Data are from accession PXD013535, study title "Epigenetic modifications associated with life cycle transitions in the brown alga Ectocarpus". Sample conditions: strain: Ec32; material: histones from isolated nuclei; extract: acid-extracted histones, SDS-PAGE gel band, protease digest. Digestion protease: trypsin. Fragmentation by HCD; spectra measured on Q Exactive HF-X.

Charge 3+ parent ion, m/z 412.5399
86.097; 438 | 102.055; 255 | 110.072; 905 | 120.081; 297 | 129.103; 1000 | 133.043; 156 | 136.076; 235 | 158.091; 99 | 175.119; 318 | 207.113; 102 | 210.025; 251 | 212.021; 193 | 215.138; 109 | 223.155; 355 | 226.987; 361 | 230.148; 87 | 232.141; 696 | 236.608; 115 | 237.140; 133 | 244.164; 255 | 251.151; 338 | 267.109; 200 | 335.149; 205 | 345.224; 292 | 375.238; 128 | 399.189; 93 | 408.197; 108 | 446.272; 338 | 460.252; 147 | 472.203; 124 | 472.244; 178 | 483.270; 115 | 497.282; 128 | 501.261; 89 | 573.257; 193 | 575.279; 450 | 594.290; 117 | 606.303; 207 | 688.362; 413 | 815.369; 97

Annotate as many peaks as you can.
175.119 -> y1; 232.141 -> y2; 345.224 -> y3; 446.272 -> y4; 606.303 -> y5; 230.148 -> b2; 158.091 -> y1-NH3; 86.097 -> Imm-L/I; 102.055 -> Imm-E; 133.043 -> Imm-C(cam)

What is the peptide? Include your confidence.
TKDGVEC[+57.0215]TLGR
Posterior probability: 99%